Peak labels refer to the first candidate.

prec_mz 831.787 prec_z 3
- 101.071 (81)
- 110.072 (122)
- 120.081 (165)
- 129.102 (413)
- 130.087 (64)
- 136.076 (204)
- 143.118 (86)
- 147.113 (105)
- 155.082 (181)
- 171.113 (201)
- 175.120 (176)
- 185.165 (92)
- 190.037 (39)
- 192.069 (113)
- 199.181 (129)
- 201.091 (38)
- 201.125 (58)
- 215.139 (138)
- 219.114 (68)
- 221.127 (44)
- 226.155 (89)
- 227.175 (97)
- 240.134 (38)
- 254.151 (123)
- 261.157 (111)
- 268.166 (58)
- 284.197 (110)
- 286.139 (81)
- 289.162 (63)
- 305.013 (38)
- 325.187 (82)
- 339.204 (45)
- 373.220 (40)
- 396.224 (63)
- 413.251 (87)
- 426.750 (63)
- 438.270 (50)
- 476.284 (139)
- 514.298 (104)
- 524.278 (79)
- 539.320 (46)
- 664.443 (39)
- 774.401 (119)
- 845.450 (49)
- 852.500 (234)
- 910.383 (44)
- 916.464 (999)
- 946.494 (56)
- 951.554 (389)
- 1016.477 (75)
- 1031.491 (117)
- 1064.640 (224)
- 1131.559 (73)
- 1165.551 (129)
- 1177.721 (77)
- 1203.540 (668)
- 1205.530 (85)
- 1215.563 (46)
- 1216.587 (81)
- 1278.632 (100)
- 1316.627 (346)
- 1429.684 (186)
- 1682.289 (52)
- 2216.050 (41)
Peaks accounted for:
ion	m/z
y1+ +R	175.120
y4+ +SYV	524.278
y8+	916.464
y9+ +D	1031.491
y11+ +GD	1203.540
y12+ +I	1316.627
y13+ +L	1429.684
b4+	413.251
b5+ +T	514.298
b9+	852.500
b9++	426.750
b10+ +V	951.554
b10++	476.284
b11+ +I	1064.640
b12+ +L	1177.721
b2-NH3+	240.134
b4-NH3+	396.224
internal GL-CO	143.118
internal PG	155.082
internal GL	171.113
internal IL-CO	199.181
internal VT	201.125
internal IL	227.175
internal PGL	268.166
internal LAV	284.197
internal IGD	286.139
internal PGLA	339.204
internal PGLAV	438.270
immonium Q	101.071
immonium H	110.072
immonium Y	136.076
Likeliest peptide: KQGVTPGLAVILIGDDPASHSYVR
Confidence: 90%
PTMs: none; Formula: C111H181N31O34; Matched intensity: 66%; Protein: Bifunctional protein FolD (folD, P54382); Residues: 28-51; Protein's organism: Bacillus subtilis

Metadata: Origin (species): Bacillus subtilis subsp. subtilis str. 168. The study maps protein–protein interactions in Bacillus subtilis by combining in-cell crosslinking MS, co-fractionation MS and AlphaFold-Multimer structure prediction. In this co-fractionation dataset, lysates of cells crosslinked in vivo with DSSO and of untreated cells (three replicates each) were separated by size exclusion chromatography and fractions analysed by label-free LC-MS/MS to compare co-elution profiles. Experimental condition: strain: 168. Proteolysis was carried out with trypsin. Instrument | Q Exactive.